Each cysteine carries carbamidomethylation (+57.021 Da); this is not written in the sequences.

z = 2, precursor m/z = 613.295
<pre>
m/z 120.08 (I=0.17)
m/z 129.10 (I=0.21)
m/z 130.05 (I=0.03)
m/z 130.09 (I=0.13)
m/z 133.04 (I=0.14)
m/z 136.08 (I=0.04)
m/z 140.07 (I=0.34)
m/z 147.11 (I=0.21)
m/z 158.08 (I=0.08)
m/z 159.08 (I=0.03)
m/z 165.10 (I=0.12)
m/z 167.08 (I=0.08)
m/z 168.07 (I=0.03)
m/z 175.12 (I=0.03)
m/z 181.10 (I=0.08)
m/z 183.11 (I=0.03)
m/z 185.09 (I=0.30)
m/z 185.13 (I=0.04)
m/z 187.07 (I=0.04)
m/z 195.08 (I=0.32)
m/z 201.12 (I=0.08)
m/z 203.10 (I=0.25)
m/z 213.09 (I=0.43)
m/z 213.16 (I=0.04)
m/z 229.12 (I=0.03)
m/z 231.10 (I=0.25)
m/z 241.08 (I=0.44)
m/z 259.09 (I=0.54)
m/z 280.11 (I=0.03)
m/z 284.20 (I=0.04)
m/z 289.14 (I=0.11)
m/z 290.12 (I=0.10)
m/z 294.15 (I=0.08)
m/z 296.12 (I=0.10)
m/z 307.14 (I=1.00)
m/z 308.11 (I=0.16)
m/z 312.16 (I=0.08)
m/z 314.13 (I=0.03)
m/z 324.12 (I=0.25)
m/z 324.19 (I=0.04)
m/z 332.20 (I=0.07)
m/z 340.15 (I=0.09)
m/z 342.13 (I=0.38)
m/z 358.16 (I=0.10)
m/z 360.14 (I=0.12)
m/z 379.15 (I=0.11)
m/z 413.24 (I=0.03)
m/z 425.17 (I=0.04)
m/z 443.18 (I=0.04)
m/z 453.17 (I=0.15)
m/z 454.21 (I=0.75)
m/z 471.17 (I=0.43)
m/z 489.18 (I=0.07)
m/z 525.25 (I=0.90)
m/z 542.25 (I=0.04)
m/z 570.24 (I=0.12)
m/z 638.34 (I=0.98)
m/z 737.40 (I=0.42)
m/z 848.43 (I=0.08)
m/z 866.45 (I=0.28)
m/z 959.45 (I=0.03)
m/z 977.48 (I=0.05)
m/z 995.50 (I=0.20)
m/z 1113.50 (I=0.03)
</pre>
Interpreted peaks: 147.11 is y1 +K, 307.14 is y2 +C, 454.21 is y3 +F, 525.25 is y4 +A, 638.34 is y5 +L, 737.40 is y6 +V, 866.45 is y7 +E, 995.50 is y8 +E, 231.10 is b2 +ET, 360.14 is b3 +E, 489.18 is b4 +E, 129.10 is y1-H2O, 130.09 is y1-NH3, 289.14 is y2-H2O, 290.12 is y2-NH3, 848.43 is y7-H2O, 977.48 is y8-H2O, 213.09 is b2-H2O, 342.13 is b3-H2O, 471.17 is b4-H2O, 570.24 is b5-H2O, 203.10 is a2, 185.13 is int. LA, 201.12 is int. EV-CO, 213.16 is int. VL, 229.12 is int. EV, 241.08 is int. EE-H2O, 259.09 is int. EE, 280.11 is int. FC-CO, 284.20 is int. VLA, 308.11 is int. FC, 332.20 is int. LAF, 340.15 is int. EEV-H2O, 358.16 is int. EEV, 379.15 is int. AFC, 413.24 is int. EVLA, 120.08 is F immonium, 133.04 is C(cam) immonium
Interpretation: ETEEVLAFCK - firm
Modifications: only the fixed ones | Cleavages seen: 8 of 9 | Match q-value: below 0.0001 | Neutral mass: 1224.575 Da | Order taken from the database: E1-T2

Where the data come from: Sampled organism(s): Arabidopsis thaliana. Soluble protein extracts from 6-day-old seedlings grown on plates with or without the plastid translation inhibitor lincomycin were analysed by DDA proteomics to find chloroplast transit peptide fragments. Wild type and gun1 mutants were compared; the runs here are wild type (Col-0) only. Sample conditions: strain: Col-0; genotype: wild type; material: seedlings (cotyledons); treatment: none (no lincomycin); time: 6 days after sowing; extract: soluble protein fraction. The enzyme used for digestion was trypsin. Source instrument: Q Exactive.